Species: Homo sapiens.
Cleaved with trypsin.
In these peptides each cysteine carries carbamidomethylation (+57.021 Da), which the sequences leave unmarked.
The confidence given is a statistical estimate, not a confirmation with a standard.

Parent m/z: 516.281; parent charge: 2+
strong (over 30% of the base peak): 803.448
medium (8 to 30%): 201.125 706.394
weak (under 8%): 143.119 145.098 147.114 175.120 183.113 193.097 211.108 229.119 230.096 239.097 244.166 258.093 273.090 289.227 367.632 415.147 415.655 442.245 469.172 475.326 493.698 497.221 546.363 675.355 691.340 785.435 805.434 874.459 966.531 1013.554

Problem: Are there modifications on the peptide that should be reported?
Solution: Yes (methylation on K8).

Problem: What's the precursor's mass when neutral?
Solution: Neutral mass = 2 × (m/z − 1.00728) = 1030.547 Da.

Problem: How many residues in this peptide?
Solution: Residues: 9.

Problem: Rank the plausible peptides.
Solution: EVPCASVK[+14.0157]K (confidence 85%); alternatively something else (confidence 15%)

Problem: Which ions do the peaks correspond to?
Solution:
147.114 → y(1)
289.227 → y(2)
475.326 → y(4)
546.363 → y(5)
706.394 → y(6)
803.448 → y(7)
229.119 → b(2)
785.435 → y(7)-H2O
211.108 → b(2)-H2O
201.125 → a(2)
230.096 → internal-PC-CO
258.093 → internal-PC